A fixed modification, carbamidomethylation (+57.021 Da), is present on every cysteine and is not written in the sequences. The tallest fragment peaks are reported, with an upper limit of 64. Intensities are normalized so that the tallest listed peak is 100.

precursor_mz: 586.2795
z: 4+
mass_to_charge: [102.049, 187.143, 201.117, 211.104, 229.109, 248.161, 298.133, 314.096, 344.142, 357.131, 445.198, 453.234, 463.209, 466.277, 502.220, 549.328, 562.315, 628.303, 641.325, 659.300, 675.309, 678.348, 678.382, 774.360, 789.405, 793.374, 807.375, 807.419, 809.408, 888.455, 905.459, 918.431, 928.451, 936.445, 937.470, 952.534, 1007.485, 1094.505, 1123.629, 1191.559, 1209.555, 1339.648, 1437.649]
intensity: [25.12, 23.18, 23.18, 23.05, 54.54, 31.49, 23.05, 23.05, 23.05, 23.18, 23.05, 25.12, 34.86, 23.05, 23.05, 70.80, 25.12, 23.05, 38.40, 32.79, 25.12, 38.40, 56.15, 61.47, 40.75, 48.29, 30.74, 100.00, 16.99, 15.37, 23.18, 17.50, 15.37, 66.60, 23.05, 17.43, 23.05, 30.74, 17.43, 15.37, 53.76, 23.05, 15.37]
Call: VESVFETLVEDSAEEESTLTK
Confidence: 0.90
Mods: none
Monoisotopic mass: 2341.1060 Da
Precursor error: -7.3 ppm
Intensity explained: 44%
Bond coverage: 8 of 20
Source protein: Hypoxia up-regulated protein 1 (HYOU1, Q9Y4L1)
Organism: Homo sapiens
Neutral mass: 2341.089 Da
Peak identities: 248.161 is y2 +TK, 549.328 is y5 +STL, 807.419 is y7 +EE, 936.445 is y8 +E, 1007.485 is y9 +A, 1094.505 is y10 +S, 1209.555 is y11 +D, 1437.649 is y13 +VE, 905.459 is b8, 789.405 is y7-H2O, 918.431 is y8-H2O, 1191.559 is y11-H2O, 211.104 is b2-H2O, 774.360 is b7-H2O, 344.142 is int. VED

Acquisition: The sample under study is from Homo sapiens. Recorded for this sample: strain: 201B7 induced pluripotent stem cell line (passage 32); material: cell lysate tryptic digest. Enzyme: trypsin. Source instrument: TripleTOF 5600.